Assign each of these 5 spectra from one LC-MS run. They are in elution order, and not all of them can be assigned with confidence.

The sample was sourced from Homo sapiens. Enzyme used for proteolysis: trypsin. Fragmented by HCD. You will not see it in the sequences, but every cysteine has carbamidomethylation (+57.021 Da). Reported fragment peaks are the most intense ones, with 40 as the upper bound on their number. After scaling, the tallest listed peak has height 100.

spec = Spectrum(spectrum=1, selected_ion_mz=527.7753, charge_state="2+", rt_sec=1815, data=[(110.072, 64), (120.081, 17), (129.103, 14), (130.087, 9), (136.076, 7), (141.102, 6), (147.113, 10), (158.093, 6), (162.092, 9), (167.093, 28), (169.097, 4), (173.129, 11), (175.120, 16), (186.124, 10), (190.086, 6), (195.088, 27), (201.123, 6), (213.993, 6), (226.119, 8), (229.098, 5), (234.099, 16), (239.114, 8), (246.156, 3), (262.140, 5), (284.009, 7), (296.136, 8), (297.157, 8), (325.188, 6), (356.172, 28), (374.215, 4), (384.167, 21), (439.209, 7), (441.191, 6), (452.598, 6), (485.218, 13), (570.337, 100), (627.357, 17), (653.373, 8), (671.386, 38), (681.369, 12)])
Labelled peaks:
  570.337 y(5)+
  110.072 imm H
  671.386 y(6)+
  356.172 a(3)+
  167.093 int. GH-CO
  195.088 int. GH
  384.167 b(3)+
  120.081 imm F
  175.120 y(1)+
  485.218 b(4)+
  162.092 a(1)+
  239.114 int. HT
  296.136 int. GHT
  653.373 y(6)-H2O+
  158.093 y(1)-NH3+
  190.086 b(1)+
  325.188 int. PVQ
  229.098 b(2)-H2O+
  374.215 y(3)+
  246.156 y(2)+
Proposed sequence: (+42.01)-FGHTPVQAR
Estimated confidence: secure, 99%
Error: +0.4 ppm

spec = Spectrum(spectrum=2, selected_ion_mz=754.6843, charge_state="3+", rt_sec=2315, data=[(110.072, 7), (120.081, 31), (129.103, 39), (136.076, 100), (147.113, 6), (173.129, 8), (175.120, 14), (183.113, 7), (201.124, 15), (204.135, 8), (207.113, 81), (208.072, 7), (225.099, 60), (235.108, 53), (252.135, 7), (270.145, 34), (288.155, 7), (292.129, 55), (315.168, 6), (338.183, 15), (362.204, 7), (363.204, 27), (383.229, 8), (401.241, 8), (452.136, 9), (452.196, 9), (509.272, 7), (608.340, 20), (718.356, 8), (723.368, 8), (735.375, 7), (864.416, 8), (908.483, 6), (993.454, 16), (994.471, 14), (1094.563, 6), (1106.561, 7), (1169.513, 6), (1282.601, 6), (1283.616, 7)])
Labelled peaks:
  136.076 imm Y
  207.113 a(2)+
  292.129 b(3)+
  235.108 b(2)+
  129.103 y(1)-H2O+
  120.081 imm F
  608.340 y(5)+
  723.368 y(6)+
  362.204 y(3)+
  509.272 y(4)+
  908.483 y(8)+
  147.113 y(1)+
Proposed sequence: YAGVFAENAEDADGKDVFNTK at M+1
Estimated confidence: probable, 90%

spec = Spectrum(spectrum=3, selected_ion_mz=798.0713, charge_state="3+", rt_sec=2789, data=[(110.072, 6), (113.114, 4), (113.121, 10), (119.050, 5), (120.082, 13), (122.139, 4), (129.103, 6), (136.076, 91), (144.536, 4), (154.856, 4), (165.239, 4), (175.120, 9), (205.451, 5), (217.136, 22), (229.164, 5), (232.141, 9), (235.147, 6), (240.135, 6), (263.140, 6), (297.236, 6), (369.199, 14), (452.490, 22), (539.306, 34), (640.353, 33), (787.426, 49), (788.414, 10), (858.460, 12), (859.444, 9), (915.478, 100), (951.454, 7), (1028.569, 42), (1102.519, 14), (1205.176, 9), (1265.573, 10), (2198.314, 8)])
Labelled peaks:
  915.478 y(9)+
  136.076 imm Y
  787.426 y(7)+
  1028.569 y(10)+
  539.306 y(5)+
  640.353 y(6)+
  217.136 a(2)+
  369.199 y(3)+
  1102.519 b(9)+
  120.082 imm F
  858.460 y(8)+
  1265.573 b(10)+
  175.120 y(1)+
  232.141 y(2)+
  110.072 imm H
  263.140 int. VY
Proposed sequence: MLQKEEN(+0.98)EVYVLGAFTGLHGR
Estimated confidence: favoured, 65%
Other possibilities: MLQ(+0.98)KEENEVYVLGAFTGLHGR, outside chance, 35%
Positional isomers that this scan does not fully resolve.

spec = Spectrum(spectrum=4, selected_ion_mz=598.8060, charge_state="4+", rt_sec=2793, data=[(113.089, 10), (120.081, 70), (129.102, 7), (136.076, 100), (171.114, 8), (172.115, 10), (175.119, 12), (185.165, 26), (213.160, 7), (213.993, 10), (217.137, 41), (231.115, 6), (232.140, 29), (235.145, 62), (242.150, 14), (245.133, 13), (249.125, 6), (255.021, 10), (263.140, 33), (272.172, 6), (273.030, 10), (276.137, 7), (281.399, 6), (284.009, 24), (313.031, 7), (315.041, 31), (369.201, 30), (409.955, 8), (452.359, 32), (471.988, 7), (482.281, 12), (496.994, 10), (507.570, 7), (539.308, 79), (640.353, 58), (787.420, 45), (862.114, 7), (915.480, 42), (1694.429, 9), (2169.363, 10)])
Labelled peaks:
  136.076 imm Y
  539.308 y(5)+
  120.081 imm F
  235.145 int. VY-CO
  640.353 y(6)+
  787.420 y(7)+
  915.480 y(9)+
  217.137 a(2)+
  263.140 int. VY
  369.201 y(3)+
  232.140 y(2)+
  185.165 int. VL-CO
  242.150 int. LQ
  245.133 b(2)+
  175.119 y(1)+
  482.281 y(4)+
  171.114 int. LG
  276.137 int. GAF
  213.160 int. VL
  231.115 int. FT-H2O
  249.125 int. FT
Proposed sequence: MLQKEEN(+0.98)EVYVLGAFTGLHGR
Estimated confidence: uncertain, 55%
Other possibilities: MLQ(+0.98)KEENEVYVLGAFTGLHGR, outside chance, 30%; anything else, outside chance, 15%
Positional isomers that this scan does not fully resolve.

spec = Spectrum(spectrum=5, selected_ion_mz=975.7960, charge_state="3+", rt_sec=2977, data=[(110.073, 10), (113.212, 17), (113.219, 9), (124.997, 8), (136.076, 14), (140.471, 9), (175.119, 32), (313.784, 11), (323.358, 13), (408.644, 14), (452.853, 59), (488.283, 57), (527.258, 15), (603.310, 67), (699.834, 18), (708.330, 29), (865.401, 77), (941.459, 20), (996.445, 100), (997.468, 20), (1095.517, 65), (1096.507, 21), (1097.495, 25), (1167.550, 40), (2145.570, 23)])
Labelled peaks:
  996.445 y(8)+
  865.401 y(7)+
  603.310 y(5)+
  1095.517 y(9)+
  488.283 y(4)+
  175.119 y(1)+
  708.330 b(13)++
  136.076 imm Y
  110.073 imm H
Proposed sequence: IDHGHHEGVAYQALTEAVMFDDAIER at M+1
Estimated confidence: probable, 90%